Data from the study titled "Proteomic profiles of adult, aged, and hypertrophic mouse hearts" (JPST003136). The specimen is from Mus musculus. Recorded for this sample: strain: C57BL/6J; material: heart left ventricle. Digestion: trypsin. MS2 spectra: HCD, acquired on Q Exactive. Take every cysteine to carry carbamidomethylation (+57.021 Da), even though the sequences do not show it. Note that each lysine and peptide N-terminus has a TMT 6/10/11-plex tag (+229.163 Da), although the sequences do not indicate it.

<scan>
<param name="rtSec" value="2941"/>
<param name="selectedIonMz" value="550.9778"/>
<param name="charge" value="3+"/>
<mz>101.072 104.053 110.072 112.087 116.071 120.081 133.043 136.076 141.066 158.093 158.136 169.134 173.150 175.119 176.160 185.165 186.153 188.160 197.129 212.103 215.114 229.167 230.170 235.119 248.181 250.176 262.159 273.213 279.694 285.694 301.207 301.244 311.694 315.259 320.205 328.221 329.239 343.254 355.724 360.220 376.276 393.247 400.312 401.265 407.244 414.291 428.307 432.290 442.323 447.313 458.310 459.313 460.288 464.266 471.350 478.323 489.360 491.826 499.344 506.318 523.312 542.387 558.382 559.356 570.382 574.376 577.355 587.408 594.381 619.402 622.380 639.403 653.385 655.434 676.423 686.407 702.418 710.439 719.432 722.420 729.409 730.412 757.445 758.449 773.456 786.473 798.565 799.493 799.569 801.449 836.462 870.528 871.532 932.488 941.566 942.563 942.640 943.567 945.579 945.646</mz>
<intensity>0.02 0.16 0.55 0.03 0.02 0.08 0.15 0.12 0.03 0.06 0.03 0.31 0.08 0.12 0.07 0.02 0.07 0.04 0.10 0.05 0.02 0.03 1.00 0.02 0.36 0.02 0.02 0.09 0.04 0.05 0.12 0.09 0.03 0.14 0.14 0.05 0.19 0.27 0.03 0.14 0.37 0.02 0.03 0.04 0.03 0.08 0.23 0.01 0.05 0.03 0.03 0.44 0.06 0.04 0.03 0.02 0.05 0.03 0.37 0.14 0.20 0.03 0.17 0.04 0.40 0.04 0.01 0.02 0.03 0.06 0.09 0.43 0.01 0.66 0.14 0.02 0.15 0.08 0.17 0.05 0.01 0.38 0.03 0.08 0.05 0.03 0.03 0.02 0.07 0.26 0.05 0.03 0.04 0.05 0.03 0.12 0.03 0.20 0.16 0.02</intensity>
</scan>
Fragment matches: {"y1+ +K": 376.28, "y2+ +M(ox)": 523.31, "y2++": 262.16, "y3+ +V": 622.38, "y3++": 311.69, "y4+ +P": 719.43, "y4++": 360.22, "b1+ +V": 329.24, "b2+ +V": 428.31, "b3+ +A": 499.34, "b4+ +A": 570.38, "b5+ +C": 730.41, "b6+ +A": 801.45, "b7+ +M": 932.49, "y2-CH4SO+": 459.31, "y3-CH4SO+": 558.38, "y3-CH4SO++": 279.69, "y4-CH4SO+": 655.43, "y4-CH4SO++": 328.22, "y5-CH4SO+": 786.47, "a1+": 301.24, "a2+": 400.31, "a3+": 471.35, "a4+": 542.39, "a5+": 702.42, "a6+": 773.46, "imm. M": 104.05, "imm. C(cam)": 133.04, "tag ion": 230.17}
ID: VVAACAMPVM(ox)K (near certain, 99%)
Calculated mass: 1649.9073 Da
Precursor error: +2.6 ppm
Bonds covered: 10 of 10
Source protein: NADH-ubiquinone oxidoreductase 75 kDa subunit, mitochondrial (Ndufs1, Q91VD9)
Position in protein: 88-98
Species: Mus musculus
Residues whose order the peaks leave open: none